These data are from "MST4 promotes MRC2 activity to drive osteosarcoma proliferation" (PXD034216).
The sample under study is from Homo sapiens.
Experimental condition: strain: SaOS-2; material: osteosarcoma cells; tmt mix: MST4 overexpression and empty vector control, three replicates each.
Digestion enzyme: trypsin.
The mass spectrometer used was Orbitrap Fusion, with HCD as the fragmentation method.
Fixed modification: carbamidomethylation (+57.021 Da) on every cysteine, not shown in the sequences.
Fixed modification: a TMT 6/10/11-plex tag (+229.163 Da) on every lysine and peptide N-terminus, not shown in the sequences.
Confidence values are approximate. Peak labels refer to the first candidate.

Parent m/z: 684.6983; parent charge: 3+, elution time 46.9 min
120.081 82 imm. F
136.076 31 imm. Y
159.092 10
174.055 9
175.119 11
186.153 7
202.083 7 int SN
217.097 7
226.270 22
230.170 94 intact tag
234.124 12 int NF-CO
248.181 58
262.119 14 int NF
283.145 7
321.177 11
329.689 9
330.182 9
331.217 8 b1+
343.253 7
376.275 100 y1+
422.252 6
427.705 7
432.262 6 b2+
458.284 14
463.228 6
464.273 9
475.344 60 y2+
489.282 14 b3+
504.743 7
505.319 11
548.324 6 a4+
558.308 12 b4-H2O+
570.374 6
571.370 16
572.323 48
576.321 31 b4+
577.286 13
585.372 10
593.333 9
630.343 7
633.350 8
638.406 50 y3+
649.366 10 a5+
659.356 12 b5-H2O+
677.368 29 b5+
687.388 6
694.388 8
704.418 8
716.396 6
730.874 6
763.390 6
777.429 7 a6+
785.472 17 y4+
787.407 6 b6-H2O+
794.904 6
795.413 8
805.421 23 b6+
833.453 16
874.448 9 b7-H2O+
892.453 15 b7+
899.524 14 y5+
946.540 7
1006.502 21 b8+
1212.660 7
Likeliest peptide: TTGSTQSNFNFYVK - 99%
Molecular formula: C87[13C]8H144N20[15N]2O28
Mass error: +0.1 ppm
Organism: Homo sapiens
Observed mass: 2051.073 Da
Order not shown by the fragments: none